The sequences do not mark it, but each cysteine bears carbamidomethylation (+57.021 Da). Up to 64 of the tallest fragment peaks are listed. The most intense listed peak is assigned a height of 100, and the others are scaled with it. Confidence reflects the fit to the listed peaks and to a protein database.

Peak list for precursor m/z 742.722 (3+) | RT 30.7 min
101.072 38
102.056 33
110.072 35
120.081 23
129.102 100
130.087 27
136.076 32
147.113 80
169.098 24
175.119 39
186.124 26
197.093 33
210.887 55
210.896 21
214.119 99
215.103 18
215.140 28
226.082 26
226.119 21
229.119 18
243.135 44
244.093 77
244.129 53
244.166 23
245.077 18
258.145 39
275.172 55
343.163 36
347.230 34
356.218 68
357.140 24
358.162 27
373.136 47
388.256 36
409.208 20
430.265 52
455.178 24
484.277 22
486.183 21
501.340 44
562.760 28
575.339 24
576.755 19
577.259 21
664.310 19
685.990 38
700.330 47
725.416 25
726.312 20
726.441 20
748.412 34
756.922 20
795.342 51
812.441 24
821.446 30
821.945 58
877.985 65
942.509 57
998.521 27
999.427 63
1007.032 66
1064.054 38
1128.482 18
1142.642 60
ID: VNEELEQNKPNKLDLDTVK (prob. 0.90)
Formula: C95H160N26O35
Intensity explained: 45%
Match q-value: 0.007
Protein match: Nesprin-1-like (LOC116308019, A0A6P8J3K3)
Position in protein: 10775-10793
Neutral mass: 2225.144 Da
Annotation:
129.102	y1-H2O
214.119	b2
147.113	y1
1007.032	y17++
877.985	y15++
1142.642	y10
821.945	y14++ iso1
942.509	y16++
373.136	NEE internal
1064.054	y18++
101.072	Imm-Q
343.163	b3
748.412	y13-NH3++
347.230	y3
197.093	b2-NH3
102.056	Imm-E
821.446	y14++
998.521	y17-NH3++
130.087	y1-NH3
186.124	a2
812.441	y14-H2O++
455.178	b4-NH3
575.339	y5
756.922	y13++

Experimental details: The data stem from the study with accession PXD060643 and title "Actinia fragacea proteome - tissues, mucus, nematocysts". The sample was taken from Actinia fragacea. Sample conditions: extract: SDT buffer protein extract, trypsin digest. Proteolytic enzyme: trypsin. Instrument and fragmentation method: Q Exactive HF, HCD.